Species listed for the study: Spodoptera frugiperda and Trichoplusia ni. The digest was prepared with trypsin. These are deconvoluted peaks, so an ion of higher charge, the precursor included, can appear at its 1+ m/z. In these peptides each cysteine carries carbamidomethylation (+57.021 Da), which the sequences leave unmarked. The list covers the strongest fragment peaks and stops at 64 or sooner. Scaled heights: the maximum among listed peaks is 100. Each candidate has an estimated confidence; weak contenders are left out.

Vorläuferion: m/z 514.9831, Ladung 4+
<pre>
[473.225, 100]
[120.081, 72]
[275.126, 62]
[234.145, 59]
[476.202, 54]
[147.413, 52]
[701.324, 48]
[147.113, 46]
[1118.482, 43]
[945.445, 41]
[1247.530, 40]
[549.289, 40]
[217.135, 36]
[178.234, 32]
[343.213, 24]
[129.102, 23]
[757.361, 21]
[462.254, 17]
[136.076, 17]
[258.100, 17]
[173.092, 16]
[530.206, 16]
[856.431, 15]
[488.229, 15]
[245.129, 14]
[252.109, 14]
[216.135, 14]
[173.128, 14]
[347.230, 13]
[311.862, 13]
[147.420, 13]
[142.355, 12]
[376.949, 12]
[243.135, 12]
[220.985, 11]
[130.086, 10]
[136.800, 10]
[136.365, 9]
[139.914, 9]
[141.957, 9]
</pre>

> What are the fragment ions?
mz,ion
147.113,y1+ +K
234.145,y2+ +S
347.230,y3+ +L
462.254,y4+ +D
549.289,y5+ +S
275.126,b2+ +HH
476.202,b4+ +SN
1118.482,b9+
1247.530,b10+ +E
129.102,y1-H2O+
130.086,y1-NH3+
216.135,y2-H2O+
120.081,imm F
136.076,imm Y

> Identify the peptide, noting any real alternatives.
HHSNINYHDEFNSDLSK - 99%

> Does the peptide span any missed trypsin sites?
Zero missed sites.

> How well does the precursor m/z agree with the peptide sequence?
From the calculated m/z, 514.9831, an error of -0.1 ppm follows.